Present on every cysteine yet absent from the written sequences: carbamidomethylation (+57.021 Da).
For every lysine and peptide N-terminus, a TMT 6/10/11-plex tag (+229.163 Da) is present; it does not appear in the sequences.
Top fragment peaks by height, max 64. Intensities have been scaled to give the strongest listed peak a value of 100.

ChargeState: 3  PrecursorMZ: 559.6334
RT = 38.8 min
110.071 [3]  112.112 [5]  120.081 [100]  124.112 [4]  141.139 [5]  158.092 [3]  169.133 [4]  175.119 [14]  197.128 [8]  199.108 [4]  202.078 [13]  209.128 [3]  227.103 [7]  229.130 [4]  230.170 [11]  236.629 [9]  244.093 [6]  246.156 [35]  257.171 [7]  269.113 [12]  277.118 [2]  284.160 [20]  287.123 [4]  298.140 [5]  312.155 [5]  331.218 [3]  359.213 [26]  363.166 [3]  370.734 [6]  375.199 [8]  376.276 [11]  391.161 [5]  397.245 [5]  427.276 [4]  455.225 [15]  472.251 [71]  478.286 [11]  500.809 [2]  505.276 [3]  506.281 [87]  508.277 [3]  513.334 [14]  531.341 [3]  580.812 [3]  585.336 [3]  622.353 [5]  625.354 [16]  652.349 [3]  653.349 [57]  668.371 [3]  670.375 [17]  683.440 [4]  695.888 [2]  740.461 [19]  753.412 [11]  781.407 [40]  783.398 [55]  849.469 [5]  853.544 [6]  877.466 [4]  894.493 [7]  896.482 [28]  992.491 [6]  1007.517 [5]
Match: EFFQLDT[-18.0106]LPEAR
Confidence: favoured, 80%
Could also be: EFFQLD[-18.0106]TLPEAR (outside chance, 10%)
Same sequence; the site is what is uncertain.
Peak labels (best match):
120.081,imm. F
506.281,b2
472.251,y4
653.349,b3
783.398,y7
781.407,b4
246.156,y2
896.482,y8
359.213,b1
625.354,a3
455.225,y4-17
175.119,y1
478.286,a2
230.170,whole tag
753.412,a4
236.629,y4^2+
375.199,y3
197.128,T[-18.0106]L internal
227.103,PE internal
894.493,b5
992.491,b6-17
312.155,LDT[-18.0106] internal
298.140,PEA internal
1007.517,y9-17
169.133,T[-18.0106]L-28 internal
229.130,y2-17
877.466,b5-17
199.108,PE-28 internal
331.218,a1
668.371,y6
158.092,y1-17
585.336,y5

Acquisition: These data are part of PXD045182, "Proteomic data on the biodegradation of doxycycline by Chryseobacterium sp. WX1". Species: Chryseobacterium sp. P567. Digestion enzyme: trypsin. For these measurements the instrument was Orbitrap Exploris 480 and fragmentation was done by HCD.